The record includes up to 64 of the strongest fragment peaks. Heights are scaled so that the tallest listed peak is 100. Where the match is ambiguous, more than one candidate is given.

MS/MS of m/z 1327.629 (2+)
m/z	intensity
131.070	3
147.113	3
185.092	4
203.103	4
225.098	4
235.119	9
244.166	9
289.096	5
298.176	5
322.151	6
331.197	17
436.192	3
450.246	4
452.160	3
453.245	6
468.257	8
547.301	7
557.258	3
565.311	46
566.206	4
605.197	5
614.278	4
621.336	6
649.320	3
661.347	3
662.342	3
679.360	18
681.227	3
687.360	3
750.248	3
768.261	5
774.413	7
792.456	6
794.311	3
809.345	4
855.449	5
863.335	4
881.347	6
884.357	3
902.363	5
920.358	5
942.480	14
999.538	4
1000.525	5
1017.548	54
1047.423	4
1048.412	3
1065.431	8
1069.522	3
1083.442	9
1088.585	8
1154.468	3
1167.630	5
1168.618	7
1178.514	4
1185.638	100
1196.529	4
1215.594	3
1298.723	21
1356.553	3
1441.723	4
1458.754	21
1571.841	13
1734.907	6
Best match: TTLSN[+0.9840]GGC[+57.0215]QYLC[+57.0215]LPAPQINPHSPK [60%]; else TTLSNGGC[+57.0215]Q[+0.9840]YLC[+57.0215]LPAPQINPHSPK [10%]
The site of the modification is ambiguous.
Peak identities, taking the likeliest candidate:
1185.638 → y11
1017.548 → y9
565.311 → y5
1458.754 → y13
1298.723 → y12
331.197 → y3
1571.841 → y14
235.119 → int(PH)
1083.442 → b10
244.166 → y2
468.257 → y4
1088.585 → y10
1065.431 → b10-18
1168.618 → y11-17
547.301 → y5-18
1734.907 → y15
322.151 → int(PHS)
621.336 → int(PAPQIN)
453.245 → int(PQIN)
1167.630 → y11-18
298.176 → b3-18
902.363 → b9-18
1000.525 → y9-17
289.096 → int(C[+57.0215]Q)
1178.514 → b11-18
614.278 → b7-18
1441.723 → y13-17
225.098 → int(HS)
185.092 → b2-18
450.246 → y4-18
999.538 → y9-18
1196.529 → b11
203.103 → b2
557.258 → b6-18
661.347 → y6-18
687.360 → int(PQINPH)
452.160 → int(C[+57.0215]QY)
436.192 → int(NPHS)
147.113 → y1
1356.553 → b12

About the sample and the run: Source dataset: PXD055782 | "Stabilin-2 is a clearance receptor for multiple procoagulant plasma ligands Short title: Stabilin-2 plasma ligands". Biological source: Homo sapiens. Sample conditions: material: cultured cells incubated with human plasma; treatment: human plasma and biotin (TurboID proximity labeling); extract: streptavidin pull-down of biotinylated proteins. Proteolytic enzyme: trypsin. Which instrument and fragmentation? Q Exactive and HCD.